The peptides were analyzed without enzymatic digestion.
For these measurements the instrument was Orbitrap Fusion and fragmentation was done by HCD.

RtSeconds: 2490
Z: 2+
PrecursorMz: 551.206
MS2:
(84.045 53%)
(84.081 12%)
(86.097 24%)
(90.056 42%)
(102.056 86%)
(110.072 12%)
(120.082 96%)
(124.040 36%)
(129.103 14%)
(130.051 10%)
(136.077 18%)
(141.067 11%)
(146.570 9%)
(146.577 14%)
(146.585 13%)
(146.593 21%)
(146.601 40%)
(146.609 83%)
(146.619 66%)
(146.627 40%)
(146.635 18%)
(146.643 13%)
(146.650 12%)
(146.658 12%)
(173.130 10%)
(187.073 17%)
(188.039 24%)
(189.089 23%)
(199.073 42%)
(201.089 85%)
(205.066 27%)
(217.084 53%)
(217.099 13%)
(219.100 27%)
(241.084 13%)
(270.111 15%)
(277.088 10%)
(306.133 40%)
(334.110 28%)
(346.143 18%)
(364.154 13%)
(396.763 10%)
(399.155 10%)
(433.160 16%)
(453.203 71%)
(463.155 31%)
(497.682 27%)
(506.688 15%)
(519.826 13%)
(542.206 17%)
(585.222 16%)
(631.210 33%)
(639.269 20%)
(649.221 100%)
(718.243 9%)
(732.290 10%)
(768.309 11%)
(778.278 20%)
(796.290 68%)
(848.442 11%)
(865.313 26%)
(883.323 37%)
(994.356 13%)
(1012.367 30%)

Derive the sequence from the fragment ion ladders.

Precursor m/z = 551.206, charge = 2+, neutral mass = 1100.397 Da.

Take water plus a proton (19.018) as the start and read the y series from the C-terminus:
y1 90.056: +71.038 = A
y2 219.100: +129.044 = E
y3 306.133: +87.033 = S
y4 453.203: +147.070 = F
y ion 639.269: +186.066 = perhaps W, or A + D, or E + G (order unknown)
y ion 768.309: +129.040 = E
Final y -> MH+: 333.10 = perhaps M(+15.99) + W (order unknown)

b ions in order from the N-terminus, measured from a proton (1.007):
b2 205.066: +204.059 = perhaps C + T, or G + M(+15.99) (order unknown)
b3 334.110: +129.044 = E
b4 463.155: +129.045 = E
b ion 649.221: +186.066 = perhaps W, or A + D, or E + G (order unknown)
b ion 796.290: +147.069 = F
b ion 883.323: +87.033 = S
b ion 1012.367: +129.044 = E
The last b ion falls 71.03 short of MH+ minus water, which corresponds to A

Result: [204.059 Da]EE[186.066 Da]FSEA, incomplete where a mass is shown.

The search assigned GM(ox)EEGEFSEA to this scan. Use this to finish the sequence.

GM(ox) accounts for the 204.059 gap (calc. 204.057).
GE accounts for the 186.066 gap (calc. 186.064).
Total: 1100.397 Da calculated, 1100.397 Da from the precursor.

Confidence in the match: confident
Peak annotations: 90.056 y1, 219.100 y2, 306.133 y3, 453.203 y4, 639.269 y6, 768.309 y7, 205.066 b2, 334.110 b3, 463.155 b4, 649.221 b6, 796.290 b7, 883.323 b8, 1012.367 b9, 201.089 y2-H2O, 141.067 b2-CH4SO, 270.111 b3-CH4SO, 399.155 b4-CH4SO, 585.222 b6-CH4SO, 631.210 b6-H2O, 732.290 b7-CH4SO, 778.278 b7-H2O, 865.313 b8-H2O, 994.356 b9-H2O, 542.206 p-H2O²⁺, 187.073 internal EG, 189.089 internal SE-CO, 199.073 internal SE-H2O, 217.084 internal SE, 277.088 internal M(ox)E, 346.143 internal EFS-H2O, 364.154 internal EFS, 84.045 immonium E-H2O, 102.056 immonium E, 120.082 immonium F